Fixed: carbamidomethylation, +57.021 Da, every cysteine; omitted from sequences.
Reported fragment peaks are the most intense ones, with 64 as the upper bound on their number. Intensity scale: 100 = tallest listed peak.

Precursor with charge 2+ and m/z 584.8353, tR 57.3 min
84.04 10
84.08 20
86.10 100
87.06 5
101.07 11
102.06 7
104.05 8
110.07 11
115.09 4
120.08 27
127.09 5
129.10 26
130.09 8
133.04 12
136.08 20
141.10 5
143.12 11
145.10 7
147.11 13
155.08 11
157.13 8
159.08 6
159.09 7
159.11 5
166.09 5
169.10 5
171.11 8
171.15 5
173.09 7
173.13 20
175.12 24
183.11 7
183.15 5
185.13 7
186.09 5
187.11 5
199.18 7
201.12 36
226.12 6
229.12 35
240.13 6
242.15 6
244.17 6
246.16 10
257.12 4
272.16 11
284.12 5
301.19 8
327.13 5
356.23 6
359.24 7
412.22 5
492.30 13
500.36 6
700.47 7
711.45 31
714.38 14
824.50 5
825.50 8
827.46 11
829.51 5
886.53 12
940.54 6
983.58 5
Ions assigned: 84.04 -> imm(E-H2O) | 84.08 -> imm(K-NH3) | 86.10 -> imm(L/I) | 101.07 -> imm(Q) | 102.06 -> imm(E) | 129.10 -> y1-H2O | 130.09 -> y1-NH3 | 147.11 -> y1 | 201.12 -> a2 | 229.12 -> b2 | 244.17 -> y2 | 301.19 -> y3 | 412.22 -> y4-NH3 | 714.38 -> y7 | 827.46 -> y8 | 940.54 -> y9
Proposed sequence: VEILGDIQGPK
P(correct): 90%
Modified residues: none
Chemical formula: C52H89N13O17
Calculated mass: 1167.6499 Da
Error: +5.2 ppm
Share of listed intensity explained: 43%
Cleavages seen: 6 of 10
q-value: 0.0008
Protein match: Pyruvate kinase (PANT1444_LOCUS11186, A0A7S0ENP3)
Residues: 144-154
Order taken from the database: V1-E2, G5-Q8

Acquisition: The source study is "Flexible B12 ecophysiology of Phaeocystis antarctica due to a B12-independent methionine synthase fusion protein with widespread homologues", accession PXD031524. Taxon: Phaeocystis antarctica. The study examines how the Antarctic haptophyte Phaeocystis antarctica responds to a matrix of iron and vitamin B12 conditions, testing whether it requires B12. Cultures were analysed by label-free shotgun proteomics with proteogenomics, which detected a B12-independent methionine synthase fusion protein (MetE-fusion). Proteolysis: trypsin. Measurements were performed with Q Exactive as the instrument.